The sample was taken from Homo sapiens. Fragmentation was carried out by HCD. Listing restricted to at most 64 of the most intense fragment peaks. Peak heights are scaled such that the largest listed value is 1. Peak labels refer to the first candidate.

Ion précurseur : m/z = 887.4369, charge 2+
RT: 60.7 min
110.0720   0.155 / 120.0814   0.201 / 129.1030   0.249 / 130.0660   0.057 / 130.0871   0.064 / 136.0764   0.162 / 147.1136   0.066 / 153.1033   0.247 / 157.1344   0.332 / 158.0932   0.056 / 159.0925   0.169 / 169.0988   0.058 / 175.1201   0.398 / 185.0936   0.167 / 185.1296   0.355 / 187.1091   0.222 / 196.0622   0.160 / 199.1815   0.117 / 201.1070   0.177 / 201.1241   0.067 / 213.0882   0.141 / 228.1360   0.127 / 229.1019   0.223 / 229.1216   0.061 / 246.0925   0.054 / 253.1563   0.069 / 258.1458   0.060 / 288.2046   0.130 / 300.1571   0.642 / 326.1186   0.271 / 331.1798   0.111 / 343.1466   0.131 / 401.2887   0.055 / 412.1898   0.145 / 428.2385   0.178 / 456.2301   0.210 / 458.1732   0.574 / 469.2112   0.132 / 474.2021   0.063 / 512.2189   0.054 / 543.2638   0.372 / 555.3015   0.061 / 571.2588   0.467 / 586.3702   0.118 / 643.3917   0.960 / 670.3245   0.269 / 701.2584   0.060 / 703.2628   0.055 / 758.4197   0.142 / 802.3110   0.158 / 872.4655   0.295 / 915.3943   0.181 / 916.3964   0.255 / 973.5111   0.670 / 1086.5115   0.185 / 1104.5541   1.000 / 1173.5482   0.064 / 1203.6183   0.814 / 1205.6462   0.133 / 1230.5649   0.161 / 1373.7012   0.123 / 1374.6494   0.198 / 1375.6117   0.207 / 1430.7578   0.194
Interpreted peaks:
175.1201,y1
288.2046,y2
401.2887,y3
586.3702,y5
643.3917,y6
758.4197,y7
872.4655,y8
973.5111,y9
1104.5541,y10
1203.6183,y11
1430.7578,y14
213.0882,b2
458.1732,b5
571.2588,b6
670.3245,b7
158.0932,y1-NH3
326.1186,b3-H2O
185.0936,a2
543.2638,a6
157.1344,int(AI-CO)
185.1296,int(AI)
201.1070,int(PM-CO)
228.1360,int(GGI)
229.1019,int(PM)
246.0925,int(MGG)
343.1466,int(PMGG)
456.2301,int(PMGGI)
555.3015,int(PMGGIV)
Putative peptide: DPMGGIVMTNDGNAILR (prob. 99%)
Chemical formula: C73H124N22O25S2
Explained intensity: 62%
Bonds covered: 13 of 16
Species: Homo sapiens